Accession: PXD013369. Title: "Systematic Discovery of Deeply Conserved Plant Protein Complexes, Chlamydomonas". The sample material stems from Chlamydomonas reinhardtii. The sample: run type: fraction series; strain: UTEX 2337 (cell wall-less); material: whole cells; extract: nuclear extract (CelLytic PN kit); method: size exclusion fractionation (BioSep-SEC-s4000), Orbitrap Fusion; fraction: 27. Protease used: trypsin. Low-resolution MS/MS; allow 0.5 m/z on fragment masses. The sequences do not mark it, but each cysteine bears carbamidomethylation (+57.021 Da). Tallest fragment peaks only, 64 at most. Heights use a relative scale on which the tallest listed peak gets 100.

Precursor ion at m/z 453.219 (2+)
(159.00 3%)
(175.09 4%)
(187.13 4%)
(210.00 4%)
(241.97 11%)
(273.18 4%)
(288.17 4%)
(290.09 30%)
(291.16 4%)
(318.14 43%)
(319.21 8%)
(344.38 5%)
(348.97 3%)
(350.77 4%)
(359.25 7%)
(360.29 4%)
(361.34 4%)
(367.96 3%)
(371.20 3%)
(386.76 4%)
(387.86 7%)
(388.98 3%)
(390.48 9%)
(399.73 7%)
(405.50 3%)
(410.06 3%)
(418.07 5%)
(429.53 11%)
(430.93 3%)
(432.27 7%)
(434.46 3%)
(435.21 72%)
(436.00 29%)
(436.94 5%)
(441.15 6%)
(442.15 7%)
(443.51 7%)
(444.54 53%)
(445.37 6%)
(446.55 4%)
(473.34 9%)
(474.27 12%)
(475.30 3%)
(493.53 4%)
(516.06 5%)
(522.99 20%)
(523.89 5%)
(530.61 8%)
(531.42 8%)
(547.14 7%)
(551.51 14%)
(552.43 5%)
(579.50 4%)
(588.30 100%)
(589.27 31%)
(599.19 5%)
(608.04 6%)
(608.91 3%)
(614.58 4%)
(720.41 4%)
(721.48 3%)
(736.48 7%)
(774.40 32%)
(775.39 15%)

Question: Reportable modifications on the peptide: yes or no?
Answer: No, none.

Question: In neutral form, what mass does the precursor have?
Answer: 904.423 Da, where the mass equals 2 times (m/z − 1.00728).

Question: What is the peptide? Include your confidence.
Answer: MWNDALR
Reliability: 0.99

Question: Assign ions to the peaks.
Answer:
mz,ion
159.00,imm(W)
175.09,y1+
288.17,y2+
290.09,a2+
318.14,b2+
359.25,y3+
432.27,b3+
444.54,parent-H2O++
474.27,y4+
475.30,y4+ isotope
547.14,b4+
588.30,y5+
589.27,y5+ isotope
774.40,y6+
775.39,y6+ isotope

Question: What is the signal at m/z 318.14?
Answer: The ion b2+ gives the peak at m/z 318.14; it corresponds to the first 2 residues (MW), charge 1+.

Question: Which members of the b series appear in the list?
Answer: b2, b3 and b4.

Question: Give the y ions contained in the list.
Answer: y1, y2, y3, y4, y5 and y6.

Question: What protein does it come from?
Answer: Intraflagellar transport protein 172 (IFT172, Q5DM57), residues 1247 to 1253.